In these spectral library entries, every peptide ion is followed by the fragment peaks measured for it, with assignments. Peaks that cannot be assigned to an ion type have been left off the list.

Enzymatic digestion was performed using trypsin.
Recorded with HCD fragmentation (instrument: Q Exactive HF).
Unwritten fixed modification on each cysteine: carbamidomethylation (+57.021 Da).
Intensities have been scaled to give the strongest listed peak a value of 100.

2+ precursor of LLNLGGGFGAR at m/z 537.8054
120.08	26	imm. F
175.12	7	y1+
199.18	51	a2+
200.14	22	internal LN-CO
227.18	34	b2+
228.13	18	internal LN
285.16	2	internal NLG
286.15	2	y3-NH3+
303.18	3	y3+
341.22	39	b3+
507.27	6	y5+
564.29	19	y6+
621.31	100	y7+
734.40	30	y8+
831.41	8	y9-NH3+
848.44	60	y9+
961.52	3	y10+
Match confidence: very strong, 99%

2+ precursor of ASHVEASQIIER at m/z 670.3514
110.07	27	imm. H
175.12	13	y1+
209.14	12	internal HV-CO
225.10	6	internal SH
237.14	17	internal HV
278.12	30	b3-H2O+
296.14	92	b3+
304.16	7	y2+
324.17	5	internal SHV
348.17	2	internal HVE-H2O
366.18	2	internal HVE
367.21	14	a4+
377.19	4	b4-H2O+
395.20	37	b4+
417.24	6	y3+
496.25	2	a5+
524.25	18	b5+
530.33	4	y4+
582.31	2	y10-H2O++
591.32	64	y10++
595.28	9	b6+
625.83	2	y11-H2O++
634.83	12	y11++
658.39	5	y5+
661.35	14	parent-H2O++
745.42	22	y6+
810.38	2	b8+
816.46	32	y7+
923.46	5	b9+
927.49	6	y8-H2O+
945.50	100	y8+
1044.57	61	y9+
Match confidence: very strong, 99%

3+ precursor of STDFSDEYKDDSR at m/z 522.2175
120.08	21	imm. F
136.08	6	imm. Y
161.09	49	a2+
171.08	28	b2-H2O+
175.12	6	y1+
189.09	29	b2+
235.11	41	internal FS
262.15	100	y2+
263.10	15	internal DF
286.10	18	b3-H2O+
304.12	5	b3+
377.18	6	y3+
392.19	4	y6++
447.70	4	y7-H2O++
492.20	23	y4+
514.22	4	y8++
516.21	6	parent-H2O+++
557.73	42	y9++
620.30	14	y5+
631.27	47	y10++
680.28	6	y11-NH3++
688.78	71	y11++
783.36	20	y6+
912.41	7	y7+
1027.43	8	y8+
1114.46	18	y9+
Match confidence: very strong, 99%

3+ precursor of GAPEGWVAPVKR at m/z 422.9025
101.07	28	a2+
129.07	16	b2+
159.09	9	imm. W
175.12	20	y1+
250.17	23	y4++
284.12	13	internal PEG
303.21	9	y2+
380.22	30	y10+++
402.28	12	y3+
456.77	13	y8++
470.20	21	internal PEGW
499.34	100	y4+
521.29	9	y9++
569.27	34	internal PEGWV
569.82	15	y10++
570.38	36	y5+
669.44	24	y6+
697.33	17	b7+
912.54	15	y8+
Match confidence: very strong, 99%

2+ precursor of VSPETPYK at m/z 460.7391
129.10	29	y1-H2O+
130.09	3	y1-NH3+
136.08	3	imm. Y
147.11	11	y1+
159.11	40	a2+
185.09	3	internal SP
187.11	31	b2+
199.11	5	internal TP
227.10	11	internal PE
233.13	5	internal PY-CO
261.12	2	internal PY
328.15	4	internal PET
358.68	4	y6-H2O++
362.17	2	internal TPY
367.69	100	y6++
407.23	31	y3+
411.20	10	y7++
490.26	4	y4-H2O+
508.28	28	y4+
619.31	3	y5-H2O+
637.32	14	y5+
734.37	66	y6+
821.40	14	y7+
Match confidence: very strong, 99%